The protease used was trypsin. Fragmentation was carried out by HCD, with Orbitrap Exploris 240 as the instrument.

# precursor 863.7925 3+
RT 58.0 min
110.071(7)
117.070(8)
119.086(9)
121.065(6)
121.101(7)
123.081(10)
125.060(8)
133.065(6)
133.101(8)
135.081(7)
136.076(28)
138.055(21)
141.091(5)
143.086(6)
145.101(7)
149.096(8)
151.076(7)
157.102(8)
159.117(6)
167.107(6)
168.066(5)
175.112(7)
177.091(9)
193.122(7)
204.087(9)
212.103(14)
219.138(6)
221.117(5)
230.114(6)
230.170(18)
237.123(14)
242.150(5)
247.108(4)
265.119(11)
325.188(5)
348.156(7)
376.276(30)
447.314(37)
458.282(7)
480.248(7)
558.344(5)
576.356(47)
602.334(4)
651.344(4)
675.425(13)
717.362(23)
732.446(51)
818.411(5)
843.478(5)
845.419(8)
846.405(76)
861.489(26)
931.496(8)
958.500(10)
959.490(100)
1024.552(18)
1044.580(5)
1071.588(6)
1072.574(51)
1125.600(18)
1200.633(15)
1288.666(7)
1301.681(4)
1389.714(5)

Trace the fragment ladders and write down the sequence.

The precursor appears at m/z 863.7925 with charge 3+; its neutral mass is 2588.356 Da.

y ladder from the C-terminus, baseline water + proton = 19.018:
y1 376.276: +357.258 = K(+229.16)
y2 447.314: +71.038 = A
y3 576.356: +129.042 = E
y4 675.425: +99.069 = V
y5 732.446: +57.021 = G
y6 861.489: +129.043 = E
y7 1024.552: +163.063 = Y
y8 1125.600: +101.048 = T
y9 1288.666: +163.066 = Y
y10 1389.714: +101.048 = T
Whole peptide (MH+) minus the last y ion: 1199.65 = a gap that this step does not resolve

b series, read from the N-terminus, beginning at a proton (1.007):
b2 458.282: +457.275 = a gap that fits D + L/I, or E + V, or M + P, after taking off the terminal +229.16 (order open)
b4 602.334: +144.052 = a gap that fits G + S (order open)
b5 717.362: +115.028 = tentatively D
b6 846.405: +129.043 = E
b7 959.490: +113.085 = L/I
b8 1072.574: +113.084 = L/I
b9 1200.633: +128.059 = Q
b10 1301.681: +101.048 = T

Reading, N- to C-terminus: [457.275 Da][144.052 Da][115.028 Da]ELLQTYTYEGVEAK(tmt) (unresolved stretches are given as masses). Any L could be I.

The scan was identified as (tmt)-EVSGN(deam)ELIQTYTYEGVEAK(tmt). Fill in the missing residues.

(tmt)-EV weighs 457.274, for the gap of 457.275.
SG weighs 144.053, for the gap of 144.052.
N(deam) weighs 115.027, for the gap of 115.028.
Whole peptide: calculated 2588.326 Da, measured 2588.356.

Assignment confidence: 0.99
Interpreted peaks: 959.490: b7 | 846.405: b6 | 1072.574: b8 | 732.446: y5 | 576.356: y3 | 447.314: y2 | 376.276: y1 | 136.076: Imm-Y | 861.489: y6 | 717.362: b5 | 1024.552: y7 | 1125.600: y8 | 230.170: tag ion | 1200.633: b9 | 237.123: int. TY-CO | 212.103: int. QT-H2O | 675.425: y4 | 265.119: int. TY | 931.496: a7 | 458.282: b2 | 1288.666: y9 | 230.114: int. QT | 818.411: a6 | 843.478: y6-H2O | 558.344: y3-H2O | 242.150: int. IQ | 1389.714: y10 | 1044.580: a8 | 247.108: int. TY-H2O | 1301.681: b10 | 602.334: b4